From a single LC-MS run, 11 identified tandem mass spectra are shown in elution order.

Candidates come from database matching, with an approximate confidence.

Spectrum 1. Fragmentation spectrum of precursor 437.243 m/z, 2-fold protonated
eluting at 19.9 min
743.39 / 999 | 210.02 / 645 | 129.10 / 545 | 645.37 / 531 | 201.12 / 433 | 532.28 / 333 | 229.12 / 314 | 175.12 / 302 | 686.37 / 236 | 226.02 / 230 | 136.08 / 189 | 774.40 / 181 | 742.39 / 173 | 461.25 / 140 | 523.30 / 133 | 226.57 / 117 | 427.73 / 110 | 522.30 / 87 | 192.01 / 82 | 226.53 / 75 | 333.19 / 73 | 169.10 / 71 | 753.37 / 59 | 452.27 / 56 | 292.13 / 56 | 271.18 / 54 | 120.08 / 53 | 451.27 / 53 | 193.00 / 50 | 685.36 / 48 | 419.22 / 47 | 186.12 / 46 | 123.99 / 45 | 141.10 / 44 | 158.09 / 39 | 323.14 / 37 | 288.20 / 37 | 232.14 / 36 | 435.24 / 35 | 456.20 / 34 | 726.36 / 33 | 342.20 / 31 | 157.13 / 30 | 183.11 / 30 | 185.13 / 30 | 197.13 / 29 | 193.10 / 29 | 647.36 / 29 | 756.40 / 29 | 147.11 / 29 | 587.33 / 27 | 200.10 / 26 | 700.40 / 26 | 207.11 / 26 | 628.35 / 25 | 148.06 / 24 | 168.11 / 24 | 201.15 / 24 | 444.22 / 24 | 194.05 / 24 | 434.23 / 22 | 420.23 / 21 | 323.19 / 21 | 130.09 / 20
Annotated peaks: [(175.12, "y1"), (232.14, "y2"), (333.19, "y3"), (461.25, "y4"), (532.28, "y5"), (645.37, "y6"), (323.19, "y6^2"), (774.40, "y7"), (229.12, "b2"), (342.20, "b3"), (158.09, "y1-NH3"), (444.22, "y4-NH3"), (756.40, "y7-H2O"), (201.12, "a2")]
Proposed peptide: VELAQTGR [confident]
Explained intensity: 33%
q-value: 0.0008
Protein: TldD/PmbA family protein (CBS1_07075, A0ABX5QSL0)
Precursor neutral mass: 872.471 Da
Order taken from the database: none
Looks chimeric with: KGYAYIR, 2+, precursor 435.75. Ions: b2 186.12, y2 288.20, y3 451.27, y4 522.30, y5 685.36, y6 742.39

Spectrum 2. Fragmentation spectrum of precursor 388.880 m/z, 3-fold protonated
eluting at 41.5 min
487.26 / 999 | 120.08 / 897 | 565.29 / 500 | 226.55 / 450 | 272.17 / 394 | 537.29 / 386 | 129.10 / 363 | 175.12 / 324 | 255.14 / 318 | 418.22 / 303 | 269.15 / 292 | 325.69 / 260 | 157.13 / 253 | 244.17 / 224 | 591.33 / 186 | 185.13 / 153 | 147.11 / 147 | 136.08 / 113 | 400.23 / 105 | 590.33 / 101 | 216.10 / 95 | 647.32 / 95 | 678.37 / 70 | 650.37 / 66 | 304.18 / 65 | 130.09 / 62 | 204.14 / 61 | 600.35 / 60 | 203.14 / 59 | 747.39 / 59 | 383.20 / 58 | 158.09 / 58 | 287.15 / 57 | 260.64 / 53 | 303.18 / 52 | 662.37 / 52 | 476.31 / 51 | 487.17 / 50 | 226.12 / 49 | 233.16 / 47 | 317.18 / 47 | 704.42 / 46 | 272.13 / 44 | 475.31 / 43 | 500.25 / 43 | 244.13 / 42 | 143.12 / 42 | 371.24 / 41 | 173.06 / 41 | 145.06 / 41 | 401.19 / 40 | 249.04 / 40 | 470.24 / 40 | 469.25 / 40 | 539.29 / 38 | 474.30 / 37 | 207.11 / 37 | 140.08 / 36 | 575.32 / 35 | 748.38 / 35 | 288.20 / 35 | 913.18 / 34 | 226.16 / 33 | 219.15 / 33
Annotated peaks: [(175.12, "y1"), (272.17, "y2"), (400.23, "y3"), (487.26, "y4"), (244.13, "y4^2"), (600.35, "y5"), (304.18, "b2"), (418.22, "b3"), (565.29, "b4"), (678.37, "b5"), (383.20, "b6^2"), (158.09, "y1-NH3"), (255.14, "y2-NH3"), (469.25, "y4-H2O"), (470.24, "y4-NH3"), (287.15, "b2-NH3"), (401.19, "b3-NH3"), (747.39, "b6-H2O"), (748.38, "b6-NH3"), (537.29, "a4"), (650.37, "a5"), (216.10, "internal SQ"), (226.12, "internal QP"), (120.08, "F immonium")]
Proposed peptide: FRNFLSQPR [confident]
Explained intensity: 57%
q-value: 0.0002
Protein: Manganese transport regulator (CBS1_00900, A0ABX5QPP2)
Precursor neutral mass: 1163.618 Da
Order taken from the database: F1-R2

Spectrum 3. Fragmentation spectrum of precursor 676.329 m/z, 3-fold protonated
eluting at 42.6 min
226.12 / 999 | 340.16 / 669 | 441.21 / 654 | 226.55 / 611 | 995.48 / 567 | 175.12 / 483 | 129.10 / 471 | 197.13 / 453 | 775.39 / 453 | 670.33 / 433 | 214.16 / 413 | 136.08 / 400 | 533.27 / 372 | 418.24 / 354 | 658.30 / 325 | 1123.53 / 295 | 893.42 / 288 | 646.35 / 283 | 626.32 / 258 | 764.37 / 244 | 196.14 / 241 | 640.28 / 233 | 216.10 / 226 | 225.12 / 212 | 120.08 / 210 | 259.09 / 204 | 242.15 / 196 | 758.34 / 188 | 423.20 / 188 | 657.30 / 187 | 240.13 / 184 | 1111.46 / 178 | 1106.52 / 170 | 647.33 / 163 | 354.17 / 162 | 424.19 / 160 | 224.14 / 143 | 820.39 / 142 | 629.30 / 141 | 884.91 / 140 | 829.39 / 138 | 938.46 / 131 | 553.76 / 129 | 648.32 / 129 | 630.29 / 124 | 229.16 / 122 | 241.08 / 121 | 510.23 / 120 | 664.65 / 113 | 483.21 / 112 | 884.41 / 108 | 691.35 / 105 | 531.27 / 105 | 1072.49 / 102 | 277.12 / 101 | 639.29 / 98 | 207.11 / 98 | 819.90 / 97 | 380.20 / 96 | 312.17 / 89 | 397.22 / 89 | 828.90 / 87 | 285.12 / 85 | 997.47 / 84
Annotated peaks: [(175.12, "y1"), (418.24, "y3"), (533.27, "y4"), (646.35, "y5"), (775.39, "y6"), (938.46, "y7"), (995.48, "y8"), (1123.53, "y9"), (626.32, "y10^2"), (764.37, "y12^2"), (828.90, "y13^2"), (893.42, "y14^2"), (242.15, "b2"), (1106.52, "y9-NH3"), (553.76, "y9-NH3^2"), (819.90, "y13-H2O^2"), (820.39, "y13-NH3^2"), (884.41, "y14-H2O^2"), (884.91, "y14-NH3^2"), (224.14, "b2-H2O"), (225.12, "b2-NH3"), (354.17, "b3-NH3"), (483.21, "b4-NH3"), (629.30, "b5-H2O"), (758.34, "b6-H2O"), (1072.49, "b9-NH3"), (214.16, "a2"), (670.33, "precursor-H2O^3"), (241.08, "internal EE-H2O"), (259.09, "internal EE"), (277.12, "internal EF"), (120.08, "F immonium"), (136.08, "Y immonium"), (829.39, "y13^2 13C")]
Proposed peptide: QLEEFEKQGYEIDKDR [confident]
Explained intensity: 52%
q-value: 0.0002
Protein: Glycine--tRNA ligase beta subunit (glyS, A0ABX5QR21)
Precursor neutral mass: 2025.965 Da
Order taken from the database: Q1-L2, F5-E6, K14-D15

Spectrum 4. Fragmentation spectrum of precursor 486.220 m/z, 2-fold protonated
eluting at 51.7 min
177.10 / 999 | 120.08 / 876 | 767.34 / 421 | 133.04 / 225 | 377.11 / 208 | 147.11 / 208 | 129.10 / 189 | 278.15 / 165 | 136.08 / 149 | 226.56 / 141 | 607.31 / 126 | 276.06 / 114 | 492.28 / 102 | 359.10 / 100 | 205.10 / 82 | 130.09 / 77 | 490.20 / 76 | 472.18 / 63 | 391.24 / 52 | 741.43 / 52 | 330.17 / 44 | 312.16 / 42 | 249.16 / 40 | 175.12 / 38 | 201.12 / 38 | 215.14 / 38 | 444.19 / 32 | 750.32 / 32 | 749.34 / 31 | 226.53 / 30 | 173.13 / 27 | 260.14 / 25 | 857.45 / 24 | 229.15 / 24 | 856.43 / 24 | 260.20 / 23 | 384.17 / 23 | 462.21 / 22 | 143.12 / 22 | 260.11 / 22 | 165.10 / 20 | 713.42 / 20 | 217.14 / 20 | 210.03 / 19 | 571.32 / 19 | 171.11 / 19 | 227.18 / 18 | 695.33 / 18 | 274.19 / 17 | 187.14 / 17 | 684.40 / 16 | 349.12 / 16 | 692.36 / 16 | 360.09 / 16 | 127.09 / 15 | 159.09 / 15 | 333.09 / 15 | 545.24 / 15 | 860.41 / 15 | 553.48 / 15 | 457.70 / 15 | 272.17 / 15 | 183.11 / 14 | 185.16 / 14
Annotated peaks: [(147.11, "y1"), (278.15, "y2"), (391.24, "y3"), (492.28, "y4"), (607.31, "y5"), (767.34, "y6"), (384.17, "y6^2"), (457.70, "y7^2"), (205.10, "b2"), (129.10, "y1-H2O"), (130.09, "y1-NH3"), (260.14, "y2-H2O"), (749.34, "y6-H2O"), (177.10, "a2"), (187.14, "internal TL-CO"), (215.14, "internal TL"), (276.06, "internal C[+57.0215]D"), (312.16, "internal DTL-H2O"), (330.17, "internal DTL"), (359.10, "internal C[+57.0215]DT-H2O"), (377.11, "internal C[+57.0215]DT"), (490.20, "internal C[+57.0215]DTL"), (120.08, "F immonium"), (133.04, "C(cam) immonium")]
Proposed peptide: GFC[+57.0215]DTLMK [confident]
Explained intensity: 78%
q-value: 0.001
Protein: DAK2 domain-containing protein (CBS1_08250, A0ABX5QTW3)
Precursor neutral mass: 970.425 Da
Order taken from the database: none

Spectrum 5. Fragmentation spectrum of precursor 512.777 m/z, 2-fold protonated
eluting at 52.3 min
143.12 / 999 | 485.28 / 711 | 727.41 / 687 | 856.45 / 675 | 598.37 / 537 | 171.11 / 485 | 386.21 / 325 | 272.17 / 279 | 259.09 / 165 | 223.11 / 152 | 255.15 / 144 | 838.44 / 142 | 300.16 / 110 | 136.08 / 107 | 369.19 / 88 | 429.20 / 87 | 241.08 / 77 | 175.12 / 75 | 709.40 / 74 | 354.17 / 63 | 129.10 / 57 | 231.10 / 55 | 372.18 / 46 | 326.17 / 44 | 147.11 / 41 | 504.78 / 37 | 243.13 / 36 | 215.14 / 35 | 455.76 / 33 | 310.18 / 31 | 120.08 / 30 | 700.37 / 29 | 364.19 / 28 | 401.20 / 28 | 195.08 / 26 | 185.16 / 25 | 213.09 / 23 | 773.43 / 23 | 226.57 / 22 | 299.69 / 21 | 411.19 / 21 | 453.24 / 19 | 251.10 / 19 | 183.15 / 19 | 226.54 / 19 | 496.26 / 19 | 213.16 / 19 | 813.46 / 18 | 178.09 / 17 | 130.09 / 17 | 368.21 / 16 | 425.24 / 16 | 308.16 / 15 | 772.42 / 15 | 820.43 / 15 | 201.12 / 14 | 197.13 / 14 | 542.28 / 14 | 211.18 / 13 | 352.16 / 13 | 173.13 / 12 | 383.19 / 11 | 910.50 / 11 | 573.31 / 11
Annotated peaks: [(147.11, "y1"), (700.37, "y5"), (813.46, "y6"), (910.50, "y7"), (455.76, "y7^2"), (129.10, "y1-H2O"), (130.09, "y1-NH3"), (195.08, "b2-NH3"), (308.16, "b3-NH3"), (120.08, "F immonium"), (136.08, "Y immonium")]
Proposed peptide: NPLDYFKK [probable]
Explained intensity: 5%
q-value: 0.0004
Protein: Bifunctional UDP-sugar hydrolase/5'-nucleotidase (CBS1_01430, A0ABX5QQ00)
Precursor neutral mass: 1023.539 Da
Order taken from the database: D4-K7

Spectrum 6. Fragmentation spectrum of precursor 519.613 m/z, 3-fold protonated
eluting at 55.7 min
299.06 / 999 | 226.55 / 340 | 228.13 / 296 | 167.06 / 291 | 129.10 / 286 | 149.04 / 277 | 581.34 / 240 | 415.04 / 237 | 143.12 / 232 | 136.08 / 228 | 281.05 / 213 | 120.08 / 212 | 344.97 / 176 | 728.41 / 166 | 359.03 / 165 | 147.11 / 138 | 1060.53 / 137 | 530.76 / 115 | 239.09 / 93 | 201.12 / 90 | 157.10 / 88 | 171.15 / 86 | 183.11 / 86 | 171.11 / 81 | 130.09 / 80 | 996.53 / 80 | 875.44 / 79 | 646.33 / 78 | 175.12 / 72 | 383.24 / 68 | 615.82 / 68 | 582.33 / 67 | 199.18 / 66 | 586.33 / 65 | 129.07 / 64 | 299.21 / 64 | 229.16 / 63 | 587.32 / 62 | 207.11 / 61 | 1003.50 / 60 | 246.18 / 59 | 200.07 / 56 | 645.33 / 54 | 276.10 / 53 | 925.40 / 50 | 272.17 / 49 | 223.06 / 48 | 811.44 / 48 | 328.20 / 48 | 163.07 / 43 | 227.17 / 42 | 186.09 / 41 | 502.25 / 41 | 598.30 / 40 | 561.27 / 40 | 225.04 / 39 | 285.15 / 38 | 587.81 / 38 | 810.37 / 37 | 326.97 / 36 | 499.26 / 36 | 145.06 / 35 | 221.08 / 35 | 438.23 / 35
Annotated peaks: [(147.11, "y1"), (246.18, "y2"), (383.24, "y3"), (581.34, "y5"), (728.41, "y6"), (875.44, "y7"), (438.23, "y7^2"), (1003.50, "y9"), (502.25, "y9^2"), (1060.53, "y10"), (530.76, "y10^2"), (615.82, "y12^2"), (129.07, "b2"), (228.13, "b3"), (129.10, "y1-H2O"), (130.09, "y1-NH3"), (229.16, "y2-NH3"), (811.44, "y7-CH4SO"), (186.09, "internal GGA"), (276.10, "internal GAM[+15.9949]"), (285.15, "internal GLGG"), (120.08, "F immonium")]
Proposed peptide: AGVVGLGGAM[+15.9949]FPTHVK [confident]
Explained intensity: 32%
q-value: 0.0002
Protein: Ion-translocating oxidoreductase complex subunit C (rnfC, A0ABX5QUL3)
Precursor neutral mass: 1555.817 Da
Order taken from the database: A1-G2, G5-L6, G8-A9, P12-T13

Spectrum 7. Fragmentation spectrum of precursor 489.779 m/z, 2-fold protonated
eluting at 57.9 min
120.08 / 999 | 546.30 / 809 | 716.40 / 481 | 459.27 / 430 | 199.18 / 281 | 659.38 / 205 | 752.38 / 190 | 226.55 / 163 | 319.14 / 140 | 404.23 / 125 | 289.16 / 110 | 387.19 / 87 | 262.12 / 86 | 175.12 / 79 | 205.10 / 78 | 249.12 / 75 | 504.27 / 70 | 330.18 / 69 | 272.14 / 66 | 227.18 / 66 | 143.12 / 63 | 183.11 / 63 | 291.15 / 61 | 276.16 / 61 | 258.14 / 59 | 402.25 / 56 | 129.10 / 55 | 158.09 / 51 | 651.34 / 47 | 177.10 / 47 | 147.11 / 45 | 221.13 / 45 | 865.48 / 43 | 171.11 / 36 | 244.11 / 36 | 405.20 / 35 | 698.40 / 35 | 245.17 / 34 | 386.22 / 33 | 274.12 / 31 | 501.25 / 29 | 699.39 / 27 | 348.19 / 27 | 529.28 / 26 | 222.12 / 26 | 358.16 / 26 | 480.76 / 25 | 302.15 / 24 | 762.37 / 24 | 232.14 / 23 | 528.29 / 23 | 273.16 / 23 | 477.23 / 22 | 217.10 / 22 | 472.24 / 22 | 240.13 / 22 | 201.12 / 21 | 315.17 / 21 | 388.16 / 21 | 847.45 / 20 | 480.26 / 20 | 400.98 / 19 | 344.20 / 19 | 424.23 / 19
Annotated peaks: [(147.11, "y1"), (276.16, "y2"), (405.20, "y3"), (504.27, "y4"), (651.34, "y5"), (752.38, "y6"), (865.48, "y7"), (227.18, "b2"), (129.10, "y1-H2O"), (258.14, "y2-H2O"), (387.19, "y3-H2O"), (847.45, "y7-H2O"), (424.23, "y7-H2O^2"), (199.18, "a2"), (330.18, "internal TFV-H2O"), (348.19, "internal TFV"), (358.16, "internal VEE"), (120.08, "F immonium")]
Proposed peptide: LLTFVEEK [confident]
Explained intensity: 36%
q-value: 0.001
Protein: PAS domain S-box protein (CBS1_07025, A0AAE6CEA5)
Precursor neutral mass: 977.543 Da
Order taken from the database: none

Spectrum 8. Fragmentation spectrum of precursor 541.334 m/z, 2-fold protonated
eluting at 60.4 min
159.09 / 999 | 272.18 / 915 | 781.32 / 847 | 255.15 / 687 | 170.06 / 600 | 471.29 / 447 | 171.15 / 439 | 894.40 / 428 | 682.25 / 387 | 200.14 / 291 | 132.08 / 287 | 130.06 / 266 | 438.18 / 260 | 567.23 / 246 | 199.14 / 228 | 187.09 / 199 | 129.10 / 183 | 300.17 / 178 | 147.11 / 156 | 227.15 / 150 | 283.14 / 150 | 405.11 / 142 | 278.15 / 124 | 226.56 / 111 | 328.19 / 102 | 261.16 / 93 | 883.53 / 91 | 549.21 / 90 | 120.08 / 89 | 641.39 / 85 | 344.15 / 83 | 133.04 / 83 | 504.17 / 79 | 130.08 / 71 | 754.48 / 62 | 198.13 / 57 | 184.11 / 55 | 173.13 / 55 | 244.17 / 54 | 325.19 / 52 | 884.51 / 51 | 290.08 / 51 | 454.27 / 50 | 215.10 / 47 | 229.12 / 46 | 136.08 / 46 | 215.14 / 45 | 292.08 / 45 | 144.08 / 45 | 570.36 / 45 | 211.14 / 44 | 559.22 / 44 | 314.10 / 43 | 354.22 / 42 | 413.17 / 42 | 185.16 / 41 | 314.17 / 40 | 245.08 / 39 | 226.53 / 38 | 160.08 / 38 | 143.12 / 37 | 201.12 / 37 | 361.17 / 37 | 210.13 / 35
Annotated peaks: [(147.11, "y1"), (261.16, "y2"), (471.29, "y4"), (570.36, "y5"), (641.39, "y6"), (754.48, "y7"), (883.53, "y8"), (199.14, "b2"), (328.19, "b3"), (129.10, "y1-H2O"), (130.08, "y1-NH3"), (454.27, "y4-NH3"), (171.15, "a2")]
Proposed peptide: VVEIAVPLNK [confident]
Explained intensity: 19%
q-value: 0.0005
Protein: Carbohydrate family 9 binding domain-like (CBS1_04810, A0ABX5QRU5)
Precursor neutral mass: 1080.653 Da
Order taken from the database: P7-L8
Looks chimeric with: WLVDEC[+57.0215]MK, 2+, precursor 540.75. Ions: y2 278.15, b2 300.17, y3 438.18, y4 567.23, y5 682.25, y6 781.32, y7 894.40

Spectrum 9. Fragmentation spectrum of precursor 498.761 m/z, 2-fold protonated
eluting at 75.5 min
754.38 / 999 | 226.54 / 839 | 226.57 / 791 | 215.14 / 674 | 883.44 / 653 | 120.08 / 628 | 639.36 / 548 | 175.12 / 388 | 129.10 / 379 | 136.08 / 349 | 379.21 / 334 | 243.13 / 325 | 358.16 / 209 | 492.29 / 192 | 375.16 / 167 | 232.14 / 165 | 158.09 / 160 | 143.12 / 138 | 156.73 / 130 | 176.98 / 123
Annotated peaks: [(175.12, "y1"), (232.14, "y2"), (379.21, "y3"), (492.29, "y4"), (639.36, "y5"), (754.38, "y6"), (883.44, "y7"), (243.13, "b2"), (358.16, "b3"), (158.09, "y1-NH3"), (215.14, "a2"), (120.08, "F immonium")]
Proposed peptide: IEDFIFGR [confident]
Explained intensity: 64%
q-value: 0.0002
Protein: DNA-directed RNA polymerase subunit beta' (rpoC, A0ABX5QT54)
Precursor neutral mass: 995.507 Da
Order taken from the database: none

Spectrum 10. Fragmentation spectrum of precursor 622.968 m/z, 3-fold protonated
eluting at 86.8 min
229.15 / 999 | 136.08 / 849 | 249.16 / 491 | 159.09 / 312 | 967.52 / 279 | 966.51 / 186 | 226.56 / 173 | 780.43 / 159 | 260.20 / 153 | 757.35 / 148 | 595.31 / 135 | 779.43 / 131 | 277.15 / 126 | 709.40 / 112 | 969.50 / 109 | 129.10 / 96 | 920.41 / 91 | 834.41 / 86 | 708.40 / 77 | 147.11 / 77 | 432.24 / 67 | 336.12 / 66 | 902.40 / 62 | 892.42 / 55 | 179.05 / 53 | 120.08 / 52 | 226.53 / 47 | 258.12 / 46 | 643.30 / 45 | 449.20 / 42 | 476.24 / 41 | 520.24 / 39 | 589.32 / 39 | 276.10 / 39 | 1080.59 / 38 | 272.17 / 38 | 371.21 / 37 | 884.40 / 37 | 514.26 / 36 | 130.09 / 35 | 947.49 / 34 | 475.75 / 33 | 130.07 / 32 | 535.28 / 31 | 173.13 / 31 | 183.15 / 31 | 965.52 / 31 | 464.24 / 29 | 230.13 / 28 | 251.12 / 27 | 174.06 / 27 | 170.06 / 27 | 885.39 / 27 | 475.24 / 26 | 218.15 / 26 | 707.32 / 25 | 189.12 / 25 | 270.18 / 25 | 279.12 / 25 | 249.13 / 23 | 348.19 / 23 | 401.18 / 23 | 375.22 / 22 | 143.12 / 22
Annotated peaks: [(147.11, "y1"), (218.15, "y2"), (476.24, "y4"), (589.32, "y5"), (834.41, "y7"), (947.49, "y8"), (401.18, "b3"), (514.26, "b4"), (643.30, "b5"), (757.35, "b6"), (920.41, "b7"), (129.10, "y1-H2O"), (130.09, "y1-NH3"), (902.40, "b7-H2O"), (520.24, "internal LENY"), (136.08, "Y immonium")]
Proposed peptide: REDLENYLNMLEEAK [confident]
Explained intensity: 27%
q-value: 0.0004
Protein: Threonine--tRNA ligase (thrS, A0ABX5QPW1)
Precursor neutral mass: 1865.882 Da
Order taken from the database: R1-D3, N9-M10

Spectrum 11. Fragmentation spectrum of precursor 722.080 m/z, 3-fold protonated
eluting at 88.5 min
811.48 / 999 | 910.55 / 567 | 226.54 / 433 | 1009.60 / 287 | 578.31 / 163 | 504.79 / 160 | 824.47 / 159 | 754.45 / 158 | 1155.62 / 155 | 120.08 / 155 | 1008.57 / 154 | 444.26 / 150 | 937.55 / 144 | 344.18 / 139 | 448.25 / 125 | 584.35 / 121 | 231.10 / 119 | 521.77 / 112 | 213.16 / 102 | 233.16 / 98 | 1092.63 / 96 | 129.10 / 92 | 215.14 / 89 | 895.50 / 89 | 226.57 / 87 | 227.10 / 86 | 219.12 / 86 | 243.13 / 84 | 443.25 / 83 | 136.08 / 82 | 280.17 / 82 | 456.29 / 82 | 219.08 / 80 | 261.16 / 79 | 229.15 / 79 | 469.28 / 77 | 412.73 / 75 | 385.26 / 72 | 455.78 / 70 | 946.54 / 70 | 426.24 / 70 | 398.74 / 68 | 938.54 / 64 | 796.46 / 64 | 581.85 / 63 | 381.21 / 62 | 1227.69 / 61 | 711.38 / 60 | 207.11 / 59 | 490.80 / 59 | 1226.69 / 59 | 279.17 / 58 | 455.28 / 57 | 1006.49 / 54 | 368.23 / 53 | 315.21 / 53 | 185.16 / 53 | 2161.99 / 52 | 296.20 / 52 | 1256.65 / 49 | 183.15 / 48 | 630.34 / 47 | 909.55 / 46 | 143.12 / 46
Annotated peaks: [(385.26, "y3"), (456.29, "y4"), (584.35, "y5"), (754.45, "y7"), (811.48, "y8"), (910.55, "y9"), (455.78, "y9^2"), (1009.60, "y10"), (1227.69, "y12"), (711.38, "b6"), (824.47, "b7"), (412.73, "b7^2"), (937.55, "b8"), (469.28, "b8^2"), (1008.57, "b9"), (504.79, "b9^2"), (1155.62, "b10"), (578.31, "b10^2"), (368.23, "y3-NH3"), (183.15, "a2"), (909.55, "a8"), (219.08, "internal AM[+15.9949]")]
Proposed peptide: LPSREQLLAM[+15.9949]VVGGIQAPIR [confident]
Explained intensity: 51%
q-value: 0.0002
Protein: Large ribosomal subunit protein uL10 (rplJ, A0ABX5QU46)
Precursor neutral mass: 2163.218 Da
Order taken from the database: L1-Q6, G14-I15, P18-R20

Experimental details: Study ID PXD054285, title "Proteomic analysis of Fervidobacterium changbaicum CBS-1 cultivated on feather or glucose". Sample: Fervidobacterium changbaicum. The sample: strain: CBS-1; genome: CP026721. Enzyme used for proteolysis: trypsin. The data come from Orbitrap Exploris 480.